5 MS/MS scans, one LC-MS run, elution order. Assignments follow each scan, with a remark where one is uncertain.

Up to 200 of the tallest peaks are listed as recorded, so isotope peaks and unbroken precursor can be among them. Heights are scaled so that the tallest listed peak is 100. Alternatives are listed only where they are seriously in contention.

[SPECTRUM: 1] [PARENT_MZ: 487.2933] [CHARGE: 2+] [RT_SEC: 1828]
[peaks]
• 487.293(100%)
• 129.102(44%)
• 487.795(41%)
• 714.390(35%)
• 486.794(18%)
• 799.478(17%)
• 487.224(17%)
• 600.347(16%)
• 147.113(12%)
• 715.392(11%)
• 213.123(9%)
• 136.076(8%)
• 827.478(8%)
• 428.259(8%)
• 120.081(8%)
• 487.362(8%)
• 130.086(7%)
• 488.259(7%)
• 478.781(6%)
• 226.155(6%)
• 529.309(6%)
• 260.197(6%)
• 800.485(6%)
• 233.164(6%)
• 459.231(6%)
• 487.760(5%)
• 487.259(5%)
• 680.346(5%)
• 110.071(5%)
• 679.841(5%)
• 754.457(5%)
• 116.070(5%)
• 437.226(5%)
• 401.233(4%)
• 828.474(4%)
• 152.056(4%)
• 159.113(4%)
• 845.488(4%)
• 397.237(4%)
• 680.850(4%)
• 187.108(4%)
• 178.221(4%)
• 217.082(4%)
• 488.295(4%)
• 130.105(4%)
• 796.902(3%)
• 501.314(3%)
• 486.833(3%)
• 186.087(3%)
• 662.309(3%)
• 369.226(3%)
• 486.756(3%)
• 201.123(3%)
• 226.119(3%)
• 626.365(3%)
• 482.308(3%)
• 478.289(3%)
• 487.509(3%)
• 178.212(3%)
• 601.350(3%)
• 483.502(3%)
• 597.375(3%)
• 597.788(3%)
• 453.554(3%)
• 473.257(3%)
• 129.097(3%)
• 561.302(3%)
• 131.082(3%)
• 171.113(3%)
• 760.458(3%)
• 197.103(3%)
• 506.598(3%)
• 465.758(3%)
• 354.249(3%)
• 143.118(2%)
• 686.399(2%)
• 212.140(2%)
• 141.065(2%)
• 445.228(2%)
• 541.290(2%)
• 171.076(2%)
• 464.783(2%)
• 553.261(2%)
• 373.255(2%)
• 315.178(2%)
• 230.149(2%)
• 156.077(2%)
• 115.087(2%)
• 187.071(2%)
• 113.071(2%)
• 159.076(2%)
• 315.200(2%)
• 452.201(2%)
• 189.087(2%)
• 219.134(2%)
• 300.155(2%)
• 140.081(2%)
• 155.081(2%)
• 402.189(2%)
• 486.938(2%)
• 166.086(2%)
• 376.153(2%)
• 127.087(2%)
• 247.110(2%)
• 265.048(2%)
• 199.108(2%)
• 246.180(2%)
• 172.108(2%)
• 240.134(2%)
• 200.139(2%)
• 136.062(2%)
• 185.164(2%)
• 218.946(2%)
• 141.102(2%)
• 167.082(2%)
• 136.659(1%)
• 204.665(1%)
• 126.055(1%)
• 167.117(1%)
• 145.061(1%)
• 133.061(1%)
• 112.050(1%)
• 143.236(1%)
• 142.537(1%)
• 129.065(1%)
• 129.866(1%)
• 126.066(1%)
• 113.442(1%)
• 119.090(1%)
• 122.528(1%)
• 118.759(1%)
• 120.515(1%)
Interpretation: GRTTIANLK (prob. 95%)
Formula: C41H76N14O13 | Cleavages seen: 6 of 8 | Order taken from the database: G1-R2, T4-I5
Fragment ions: 487.293 -> precursor(2+); 129.102 -> y1-H2O; 714.390 -> b7; 799.478 -> a8; 600.347 -> b6; 147.113 -> y1; 715.392 -> b7 iso1; 827.478 -> b8; 130.086 -> y1-NH3; 478.781 -> precursor-NH3(2+); 529.309 -> b5; 260.197 -> y2; 800.485 -> a8 iso1; 828.474 -> b8 iso1; 130.105 -> y1-H2O iso1; 501.314 -> a5; 478.289 -> precursor-H2O(2+); 601.350 -> b6 iso1; 760.458 -> y7; 197.103 -> b2-NH3; 686.399 -> a7; 315.178 -> b3

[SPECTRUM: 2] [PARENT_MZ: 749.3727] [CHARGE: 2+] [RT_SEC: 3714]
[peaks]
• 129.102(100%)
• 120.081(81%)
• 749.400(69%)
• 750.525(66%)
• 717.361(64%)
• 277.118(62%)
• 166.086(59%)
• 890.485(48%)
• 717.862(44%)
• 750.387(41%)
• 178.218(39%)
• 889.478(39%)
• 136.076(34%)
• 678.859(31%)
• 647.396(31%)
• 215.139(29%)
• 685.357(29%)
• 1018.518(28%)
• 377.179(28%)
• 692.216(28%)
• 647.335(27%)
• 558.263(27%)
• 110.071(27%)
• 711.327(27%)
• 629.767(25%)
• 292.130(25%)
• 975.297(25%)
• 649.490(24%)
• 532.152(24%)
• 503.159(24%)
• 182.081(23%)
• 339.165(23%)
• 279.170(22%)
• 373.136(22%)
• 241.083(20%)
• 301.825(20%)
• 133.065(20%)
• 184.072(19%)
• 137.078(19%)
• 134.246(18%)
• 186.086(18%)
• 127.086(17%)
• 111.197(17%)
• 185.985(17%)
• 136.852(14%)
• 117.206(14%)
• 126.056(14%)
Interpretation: none found

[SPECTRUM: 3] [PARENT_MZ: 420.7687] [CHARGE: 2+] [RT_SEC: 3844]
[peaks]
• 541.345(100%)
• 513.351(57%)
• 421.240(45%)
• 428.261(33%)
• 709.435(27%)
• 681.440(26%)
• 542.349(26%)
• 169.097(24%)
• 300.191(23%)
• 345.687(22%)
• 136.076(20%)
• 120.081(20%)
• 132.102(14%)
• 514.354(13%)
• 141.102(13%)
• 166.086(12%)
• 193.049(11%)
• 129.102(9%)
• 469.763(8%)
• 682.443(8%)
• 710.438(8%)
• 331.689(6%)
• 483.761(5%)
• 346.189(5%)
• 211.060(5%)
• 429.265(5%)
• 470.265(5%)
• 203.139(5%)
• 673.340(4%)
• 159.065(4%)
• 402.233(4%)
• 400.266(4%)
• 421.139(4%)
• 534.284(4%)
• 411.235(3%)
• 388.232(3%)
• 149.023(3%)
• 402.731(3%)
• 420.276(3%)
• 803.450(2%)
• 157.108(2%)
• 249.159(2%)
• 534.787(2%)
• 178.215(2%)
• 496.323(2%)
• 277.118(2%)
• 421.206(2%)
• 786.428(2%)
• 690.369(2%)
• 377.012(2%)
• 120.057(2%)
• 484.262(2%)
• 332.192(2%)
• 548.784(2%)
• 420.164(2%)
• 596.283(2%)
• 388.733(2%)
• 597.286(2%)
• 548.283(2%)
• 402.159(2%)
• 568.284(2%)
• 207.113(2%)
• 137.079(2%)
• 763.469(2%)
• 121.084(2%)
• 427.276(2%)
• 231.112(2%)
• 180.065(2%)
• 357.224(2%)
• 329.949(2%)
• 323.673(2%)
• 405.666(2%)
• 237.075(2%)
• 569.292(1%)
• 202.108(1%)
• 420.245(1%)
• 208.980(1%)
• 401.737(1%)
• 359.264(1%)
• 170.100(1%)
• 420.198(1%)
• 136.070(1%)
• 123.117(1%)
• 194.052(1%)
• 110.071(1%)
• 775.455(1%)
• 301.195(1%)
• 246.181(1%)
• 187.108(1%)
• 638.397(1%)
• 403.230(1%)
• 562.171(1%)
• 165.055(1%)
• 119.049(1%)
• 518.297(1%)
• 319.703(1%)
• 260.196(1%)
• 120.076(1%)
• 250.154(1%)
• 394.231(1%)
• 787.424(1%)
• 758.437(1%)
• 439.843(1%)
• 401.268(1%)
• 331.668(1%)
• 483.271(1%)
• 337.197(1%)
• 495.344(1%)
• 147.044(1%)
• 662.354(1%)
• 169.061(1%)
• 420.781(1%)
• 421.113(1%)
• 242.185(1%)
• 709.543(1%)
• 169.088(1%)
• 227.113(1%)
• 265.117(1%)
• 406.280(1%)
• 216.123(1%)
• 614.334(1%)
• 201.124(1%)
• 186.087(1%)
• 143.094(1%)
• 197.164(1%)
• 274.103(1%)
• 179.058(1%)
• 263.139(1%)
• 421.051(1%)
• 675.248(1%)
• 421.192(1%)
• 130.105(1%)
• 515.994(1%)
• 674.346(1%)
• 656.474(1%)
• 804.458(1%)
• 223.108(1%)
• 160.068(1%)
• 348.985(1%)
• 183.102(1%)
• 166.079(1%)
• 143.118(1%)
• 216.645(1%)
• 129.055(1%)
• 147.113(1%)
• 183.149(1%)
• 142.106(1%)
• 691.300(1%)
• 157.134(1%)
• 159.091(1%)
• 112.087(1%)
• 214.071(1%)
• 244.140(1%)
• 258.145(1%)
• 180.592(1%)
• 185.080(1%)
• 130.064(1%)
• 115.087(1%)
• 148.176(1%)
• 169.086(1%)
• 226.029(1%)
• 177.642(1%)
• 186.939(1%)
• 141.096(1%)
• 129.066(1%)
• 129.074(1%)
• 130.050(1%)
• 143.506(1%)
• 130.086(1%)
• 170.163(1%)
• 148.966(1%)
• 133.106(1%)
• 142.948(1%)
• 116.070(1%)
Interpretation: RSIAIPAI (prob. 85%); else another sequence or form (prob. 15%)
Formula: C38H69N11O10 | Cleavages seen: 6 of 7 | Order taken from the database: R1-S2
Fragment ions: 541.345 -> b5; 513.351 -> a5; 428.261 -> b4; 709.435 -> b7; 681.440 -> a7; 542.349 -> b5 iso1; 300.191 -> y3; 132.102 -> y1; 514.354 -> a5 iso1; 682.443 -> a7 iso1; 710.438 -> b7 iso1; 429.265 -> b4 iso1; 203.139 -> y2; 400.266 -> a4; 411.235 -> b4-NH3; 357.224 -> b3; 301.195 -> y3 iso1; 638.397 -> b6; 319.703 -> b6(2+); 401.268 -> a4 iso1; 227.113 -> b2-NH3; 112.087 -> immonium R-NH3; 244.140 -> b2; 133.106 -> y1 iso1

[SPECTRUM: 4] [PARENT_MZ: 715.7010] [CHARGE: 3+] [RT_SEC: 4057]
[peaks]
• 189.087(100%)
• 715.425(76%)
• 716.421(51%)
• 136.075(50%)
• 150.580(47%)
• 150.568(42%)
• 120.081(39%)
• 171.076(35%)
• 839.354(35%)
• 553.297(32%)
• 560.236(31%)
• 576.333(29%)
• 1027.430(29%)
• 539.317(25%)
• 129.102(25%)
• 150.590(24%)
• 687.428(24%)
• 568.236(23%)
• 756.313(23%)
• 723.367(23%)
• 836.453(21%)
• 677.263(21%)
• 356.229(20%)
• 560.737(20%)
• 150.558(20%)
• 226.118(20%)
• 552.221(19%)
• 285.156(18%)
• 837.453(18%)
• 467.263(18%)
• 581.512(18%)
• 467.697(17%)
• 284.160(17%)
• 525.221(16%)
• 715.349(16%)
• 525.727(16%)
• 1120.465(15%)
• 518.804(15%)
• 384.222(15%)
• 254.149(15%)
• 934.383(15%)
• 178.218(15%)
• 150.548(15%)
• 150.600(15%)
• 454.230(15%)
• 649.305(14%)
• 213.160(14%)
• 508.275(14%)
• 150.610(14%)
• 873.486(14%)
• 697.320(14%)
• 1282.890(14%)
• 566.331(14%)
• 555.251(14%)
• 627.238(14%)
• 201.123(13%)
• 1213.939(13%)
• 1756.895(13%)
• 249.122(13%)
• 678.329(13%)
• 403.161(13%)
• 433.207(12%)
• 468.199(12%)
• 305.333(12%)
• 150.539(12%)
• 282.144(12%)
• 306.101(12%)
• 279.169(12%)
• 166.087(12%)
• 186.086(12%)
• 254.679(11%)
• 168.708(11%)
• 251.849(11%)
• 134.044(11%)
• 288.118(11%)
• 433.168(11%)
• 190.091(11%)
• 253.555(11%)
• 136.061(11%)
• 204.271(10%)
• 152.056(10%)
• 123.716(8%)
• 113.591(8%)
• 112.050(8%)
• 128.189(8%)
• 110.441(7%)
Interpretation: not identified

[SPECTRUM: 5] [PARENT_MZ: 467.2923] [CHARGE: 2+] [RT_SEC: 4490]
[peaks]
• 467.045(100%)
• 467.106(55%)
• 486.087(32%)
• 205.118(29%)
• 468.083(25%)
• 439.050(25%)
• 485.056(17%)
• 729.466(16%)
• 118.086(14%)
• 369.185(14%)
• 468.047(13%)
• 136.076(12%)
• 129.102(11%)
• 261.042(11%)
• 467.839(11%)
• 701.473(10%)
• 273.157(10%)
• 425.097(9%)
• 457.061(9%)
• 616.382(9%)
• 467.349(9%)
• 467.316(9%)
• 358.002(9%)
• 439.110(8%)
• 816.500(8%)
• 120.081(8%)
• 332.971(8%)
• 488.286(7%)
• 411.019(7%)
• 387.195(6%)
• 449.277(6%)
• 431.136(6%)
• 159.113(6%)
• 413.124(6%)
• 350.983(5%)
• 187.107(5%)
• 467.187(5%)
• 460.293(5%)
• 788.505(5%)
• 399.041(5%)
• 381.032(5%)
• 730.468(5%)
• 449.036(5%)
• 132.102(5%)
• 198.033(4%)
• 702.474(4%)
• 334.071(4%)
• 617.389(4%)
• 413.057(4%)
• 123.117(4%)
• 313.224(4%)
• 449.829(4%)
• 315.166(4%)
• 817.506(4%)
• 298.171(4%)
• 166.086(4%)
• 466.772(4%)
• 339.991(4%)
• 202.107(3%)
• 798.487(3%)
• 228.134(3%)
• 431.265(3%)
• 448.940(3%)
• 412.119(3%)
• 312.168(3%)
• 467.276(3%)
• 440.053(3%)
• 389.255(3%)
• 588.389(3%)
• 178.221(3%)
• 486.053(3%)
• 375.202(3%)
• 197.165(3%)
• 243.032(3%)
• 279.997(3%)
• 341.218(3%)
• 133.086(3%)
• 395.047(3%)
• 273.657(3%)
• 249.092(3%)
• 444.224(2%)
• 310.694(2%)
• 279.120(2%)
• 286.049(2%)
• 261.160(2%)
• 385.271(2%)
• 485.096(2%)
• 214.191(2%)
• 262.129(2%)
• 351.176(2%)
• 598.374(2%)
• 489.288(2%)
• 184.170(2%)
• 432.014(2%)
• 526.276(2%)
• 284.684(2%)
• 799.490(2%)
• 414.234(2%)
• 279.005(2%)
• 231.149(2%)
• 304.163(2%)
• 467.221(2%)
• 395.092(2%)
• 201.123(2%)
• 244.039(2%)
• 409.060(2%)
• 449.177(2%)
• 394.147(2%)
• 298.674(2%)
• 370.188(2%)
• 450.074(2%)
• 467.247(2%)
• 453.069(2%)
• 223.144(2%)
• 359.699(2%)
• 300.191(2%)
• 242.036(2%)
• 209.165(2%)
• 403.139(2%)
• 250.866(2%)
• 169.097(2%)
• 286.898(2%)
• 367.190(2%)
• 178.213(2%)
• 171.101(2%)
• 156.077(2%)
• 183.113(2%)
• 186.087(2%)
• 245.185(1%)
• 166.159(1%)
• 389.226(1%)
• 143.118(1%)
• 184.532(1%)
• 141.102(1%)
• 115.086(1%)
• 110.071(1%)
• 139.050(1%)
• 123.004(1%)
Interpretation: GLGIFKISV (prob. 90%); else KIFLGGLSV (prob. 5%)
The fragments do not clearly separate these candidates.
Formula: C45H76N10O11 | Cleavages seen: 6 of 8 | Order taken from the database: G1-G3
Fragment ions, assuming the first: 205.118 -> y2; 729.466 -> b7; 118.086 -> y1; 701.473 -> a7; 616.382 -> b6; 816.500 -> b8; 120.081 -> immonium F; 488.286 -> b5; 187.107 -> y2-H2O; 460.293 -> a5; 788.505 -> a8; 730.468 -> b7 iso1; 702.474 -> a7 iso1; 617.389 -> b6 iso1; 313.224 -> a4; 817.506 -> b8 iso1; 798.487 -> b8-H2O; 228.134 -> b3; 431.265 -> internal LGIF; 389.255 -> internal IFK; 588.389 -> a6; 341.218 -> b4; 598.374 -> b6-H2O; 489.288 -> b5 iso1; 799.490 -> b8-H2O iso1; 300.191 -> y3-H2O; 143.118 -> a2

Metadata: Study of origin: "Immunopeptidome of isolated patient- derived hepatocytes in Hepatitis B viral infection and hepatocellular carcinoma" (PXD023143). The biological material was derived from Homo sapiens. Take into account that no protease digestion was applied to these peptides. Instrument: Orbitrap Fusion Lumos (fragmentation by HCD).